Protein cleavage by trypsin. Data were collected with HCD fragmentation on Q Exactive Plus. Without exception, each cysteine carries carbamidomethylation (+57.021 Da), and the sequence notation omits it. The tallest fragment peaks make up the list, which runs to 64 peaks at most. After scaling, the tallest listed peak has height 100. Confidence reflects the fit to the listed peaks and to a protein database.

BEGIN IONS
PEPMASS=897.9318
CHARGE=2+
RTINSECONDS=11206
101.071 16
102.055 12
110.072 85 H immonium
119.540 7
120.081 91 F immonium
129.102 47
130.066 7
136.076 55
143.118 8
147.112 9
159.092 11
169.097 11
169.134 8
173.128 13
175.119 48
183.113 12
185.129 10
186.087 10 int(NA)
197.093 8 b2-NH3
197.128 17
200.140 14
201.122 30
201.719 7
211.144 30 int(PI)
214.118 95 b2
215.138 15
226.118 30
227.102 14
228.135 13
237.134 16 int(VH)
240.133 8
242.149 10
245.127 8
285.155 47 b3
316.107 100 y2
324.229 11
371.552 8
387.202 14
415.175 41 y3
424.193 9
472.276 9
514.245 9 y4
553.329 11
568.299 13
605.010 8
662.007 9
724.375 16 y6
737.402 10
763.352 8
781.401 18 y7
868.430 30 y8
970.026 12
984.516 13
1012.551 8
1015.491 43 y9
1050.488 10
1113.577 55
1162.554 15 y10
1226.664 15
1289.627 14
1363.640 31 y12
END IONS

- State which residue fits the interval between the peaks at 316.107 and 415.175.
  The separation is 99.068, consistent with valine (V) at residue mass 99.068.

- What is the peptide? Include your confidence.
  VNAFSNFFSGPIVVHC
Match probability: 99%
Other possibilities: -

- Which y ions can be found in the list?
  y2, y3, y4, y6, y7, y8, y9, y10 and y12.

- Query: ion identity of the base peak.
  It is y2 at m/z 316.107: the last 2 residues (HC), charge 1+.

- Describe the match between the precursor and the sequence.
  The error is -3.8 ppm, given a calculated m/z of 897.9352.